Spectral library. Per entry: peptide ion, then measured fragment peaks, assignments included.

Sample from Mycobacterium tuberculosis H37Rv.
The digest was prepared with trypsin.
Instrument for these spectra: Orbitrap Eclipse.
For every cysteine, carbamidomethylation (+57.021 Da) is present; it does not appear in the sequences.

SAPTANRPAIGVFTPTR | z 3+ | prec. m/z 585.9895
120.081 [130] "Imm-F"
129.102 [88]
131.081 [154] "a2"
159.076 [57] "b2"
171.113 [147]
175.119 [203] "y1"
181.664 [112]
185.165 [233]
197.129 [72]
199.108 [63]
201.124 [57]
213.161 [62]
242.150 [176] "AIG internal"
245.078 [82]
246.155 [68]
258.109 [61]
267.116 [117]
354.694 [68]
356.191 [67] "y3-NH3"
370.210 [112]
373.221 [97] "y3"
423.171 [102]
439.750 [119]
461.730 [61]
474.267 [154] "y4"
503.294 [234]
520.280 [79]
533.300 [211] "y15 3+"
590.328 [956]
621.337 [229] "y5"
664.877 [159] "y12 2+"
669.404 [299]
671.406 [57]
679.291 [109]
680.264 [89]
700.396 [638] "y13 2+"
703.412 [257]
708.376 [62]
712.442 [71]
713.440 [138]
750.921 [999] "y14 2+"
755.910 [176]
777.427 [222] "y7"
790.940 [112] "y15-NH3 2+"
792.383 [55]
799.447 [519] "y15 2+"
801.453 [169]
832.454 [114]
839.496 [67]
842.475 [64]
878.489 [87]
907.391 [71]
911.485 [62]
912.481 [100]
928.502 [96]
929.503 [377]
947.483 [161]
957.512 [128]
958.510 [278]
1036.437 [58]
1037.431 [58]
1054.456 [102]
1057.574 [89]
1058.592 [134] "y10"
Reliability: confident, 99%

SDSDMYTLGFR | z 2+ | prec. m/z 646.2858
129.102 [114]
143.118 [167]
157.061 [228]
175.071 [197] "a2"
175.119 [391] "y1"
181.666 [258]
197.129 [197]
201.087 [138]
201.124 [125]
203.066 [367] "b2"
215.139 [212]
231.098 [107]
241.082 [130]
242.096 [203]
242.151 [115]
244.093 [126]
274.102 [108]
326.710 [123]
379.211 [342] "y3"
387.115 [158] "b4-H2O"
387.201 [121]
405.126 [221] "b4"
460.170 [162]
492.296 [225] "y4"
504.276 [113]
511.273 [174]
512.278 [176]
518.296 [119]
519.297 [143]
571.321 [203]
575.324 [115] "y5-H2O"
582.320 [159]
582.821 [544]
583.322 [999]
593.342 [640] "y5"
610.363 [248]
624.333 [160]
628.373 [217]
631.380 [213]
632.858 [162]
652.415 [124]
701.375 [142]
744.464 [122]
745.463 [200]
756.407 [911] "y6"
803.401 [213]
847.432 [114]
848.441 [288]
853.418 [107]
874.503 [216]
887.447 [531] "y7"
909.521 [124]
977.474 [139]
1002.480 [348] "y8"
1003.525 [269]
1048.509 [223]
1067.583 [119]
1068.578 [157]
1069.584 [178]
1089.502 [379] "y9"
1094.579 [117]
1095.581 [180]
1164.630 [308]
1165.632 [578]
Reliability: confident, 99%

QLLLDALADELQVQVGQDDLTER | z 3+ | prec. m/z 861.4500
159.077 [42]
163.113 [43]
168.563 [45]
171.211 [43]
175.119 [149] "y1"
175.968 [45]
181.666 [163]
183.114 [58]
197.130 [62]
200.081 [44]
200.140 [90] "QV-CO internal"
214.155 [99] "a2"
228.135 [112] "QV internal"
242.151 [177] "b2"
245.077 [137] "DE internal"
300.156 [100] "LDA internal"
308.161 [60] "y5-H2O 2+"
316.115 [56] "ADE internal"
323.630 [52]
329.152 [96]
339.170 [55]
342.203 [59] "LLD internal"
353.186 [61]
355.236 [99] "b3"
384.237 [60]
405.208 [98] "y3"
469.427 [52]
518.210 [50]
518.296 [189] "y4"
526.324 [73]
547.196 [46]
565.336 [69] "b5-H2O"
566.323 [88] "b5-NH3"
571.783 [64] "y10-H2O 2+"
598.325 [52]
633.323 [235] "y5"
636.375 [72] "b6-H2O"
637.362 [133] "b6-NH3"
654.385 [114] "b6"
677.536 [52]
702.886 [57]
748.346 [152] "y6"
750.443 [73] "b7-NH3"
767.467 [151] "b7"
838.502 [131] "b8"
844.458 [59]
859.385 [83] "y7-NH3"
876.405 [106] "y7"
916.406 [77] "y8-NH3"
933.429 [999] "y8"
935.463 [61]
953.537 [109] "b9"
954.522 [68]
966.063 [57]
1032.496 [486] "y9"
1064.570 [120] "b10-H2O"
1065.556 [63] "b10-NH3"
1082.574 [204] "b10"
1142.554 [74] "y10-H2O"
1143.540 [175] "y10-NH3"
1160.555 [337] "y10"
1259.628 [246] "y11"
1370.619 [85]
1387.668 [74] "y12"
Reliability: confident, 99%

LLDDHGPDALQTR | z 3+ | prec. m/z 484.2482
110.071 [112] "Imm-H"
115.975 [48]
129.102 [60]
130.086 [48]
134.993 [48]
136.076 [190]
141.102 [228]
147.113 [58]
158.092 [43] "y1-NH3"
160.042 [138]
169.097 [148]
173.128 [97]
175.119 [218] "y1"
178.053 [43]
181.658 [74]
183.149 [271]
199.180 [257] "a2"
201.123 [70]
210.025 [537]
211.144 [90]
223.987 [85]
224.995 [374]
235.144 [90]
241.155 [44]
241.997 [161]
243.005 [126]
255.146 [52]
272.164 [82]
273.970 [168]
280.166 [41]
293.113 [44]
301.188 [248]
337.213 [47]
350.110 [46]
368.120 [89] "DDH internal"
385.221 [90]
404.227 [46] "y3"
418.210 [102]
435.238 [173]
436.238 [177]
439.733 [78]
448.739 [228]
467.322 [98]
470.231 [45]
497.758 [93] "y9 2+"
498.341 [48]
517.307 [56] "y4"
563.292 [43]
588.346 [145] "y5"
598.299 [125]
599.301 [176]
612.785 [62] "y11 2+"
613.287 [80] "y11 2+ isotope"
669.330 [68] "y12 2+"
678.322 [263]
685.330 [421]
686.334 [999]
706.379 [58]
742.319 [156]
781.406 [44]
798.415 [199]
799.418 [919]
857.447 [287] "y8"
896.470 [90]
Reliability: confident, 99%

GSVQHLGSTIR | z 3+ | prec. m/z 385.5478
110.071 [359] "Imm-H"
115.086 [47]
117.066 [81] "a2"
120.080 [86]
129.102 [158]
130.086 [85]
136.075 [165]
141.102 [86]
143.118 [185]
145.061 [57] "b2"
147.112 [128]
154.049 [51]
155.081 [52]
158.092 [101] "y1-NH3"
159.112 [324]
175.119 [476] "y1"
185.165 [94]
187.144 [49]
199.180 [378]
220.119 [172]
221.103 [254]
223.155 [110]
225.044 [47]
226.119 [52] "b3-H2O"
228.097 [51]
235.075 [140]
248.114 [139]
249.098 [532]
251.150 [136]
266.123 [57]
271.177 [70] "y2-NH3"
284.104 [86]
288.203 [60] "y2"
310.176 [355]
329.193 [119]
348.160 [46]
362.183 [79]
365.194 [102] "VQH internal"
378.230 [115]
389.250 [71] "y3"
392.228 [217] "y7 2+"
393.212 [65]
435.744 [134]
438.740 [56]
447.252 [273] "y8-H2O 2+"
447.748 [282] "y8-NH3 2+"
457.212 [64]
476.283 [148] "y4"
480.246 [579]
493.258 [148]
515.293 [86] "y5-H2O"
533.305 [999] "y5"
544.245 [499]
557.306 [163]
593.330 [360]
599.351 [158]
628.376 [53] "y6-H2O"
629.366 [58] "y6-NH3"
639.319 [52]
646.389 [816] "y6"
656.370 [52]
657.330 [251]
672.375 [74]
783.447 [302] "y7"
Reliability: confident, 99%